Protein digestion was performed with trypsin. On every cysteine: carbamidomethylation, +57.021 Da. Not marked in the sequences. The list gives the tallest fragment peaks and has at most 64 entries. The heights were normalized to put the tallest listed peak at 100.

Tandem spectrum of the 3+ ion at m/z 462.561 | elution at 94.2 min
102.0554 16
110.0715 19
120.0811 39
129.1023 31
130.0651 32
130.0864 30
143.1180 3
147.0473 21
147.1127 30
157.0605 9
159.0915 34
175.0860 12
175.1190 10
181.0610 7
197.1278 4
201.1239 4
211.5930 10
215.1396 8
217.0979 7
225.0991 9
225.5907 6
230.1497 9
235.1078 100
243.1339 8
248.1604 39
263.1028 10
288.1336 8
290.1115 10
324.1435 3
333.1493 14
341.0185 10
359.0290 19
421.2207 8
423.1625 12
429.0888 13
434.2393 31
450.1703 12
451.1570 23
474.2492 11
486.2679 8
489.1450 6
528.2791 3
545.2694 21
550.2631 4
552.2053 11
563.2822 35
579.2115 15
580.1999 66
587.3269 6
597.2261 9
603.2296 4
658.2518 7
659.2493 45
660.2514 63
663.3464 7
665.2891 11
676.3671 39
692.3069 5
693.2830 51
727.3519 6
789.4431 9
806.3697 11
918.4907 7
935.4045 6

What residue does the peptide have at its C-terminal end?
Lysine (K).

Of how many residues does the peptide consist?
The peptide has 11 residues.

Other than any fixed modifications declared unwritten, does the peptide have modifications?
Negative.

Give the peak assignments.
y1+ = 147.1127, y2+ = 248.1604, y3+ = 434.2393, y4+ = 563.2822, y5+ = 676.3671, y6+ = 789.4431, y7+ = 918.4907, y8++ = 528.2791, b5+ = 597.2261, y1-H2O+ = 129.1023, y1-NH3+ = 130.0864, y2-H2O+ = 230.1497, y4-H2O+ = 545.2694, b4-H2O+ = 450.1703, b4-NH3+ = 451.1570, b4-H2O++ = 225.5907, b5-H2O+ = 579.2115, b5-NH3+ = 580.1999, b5-H2O++ = 290.1115, b6-NH3+ = 693.2830, b7-NH3+ = 806.3697, b8-NH3+ = 935.4045, int. EI-CO = 215.1396, int. SH = 225.0991, int. EI = 243.1339, int. WT = 288.1336, Imm-E = 102.0554, Imm-H = 110.0715, Imm-W = 159.0915

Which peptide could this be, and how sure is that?
  QDSHEIIEWTK: secure, 99%

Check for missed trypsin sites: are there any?
No.

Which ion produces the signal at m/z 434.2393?
It is y3+ at m/z 434.2393: the last 3 residues (WTK), charge 1+.

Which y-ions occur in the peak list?
y1, y2, y3, y4, y5, y6, y7 and y8.

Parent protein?
Polyprenyl synthetase (B0X56_09000, A0ABD6QUJ9, Helicobacter pylori), residues 250 to 260 (other genes whose proteins hold it: 30).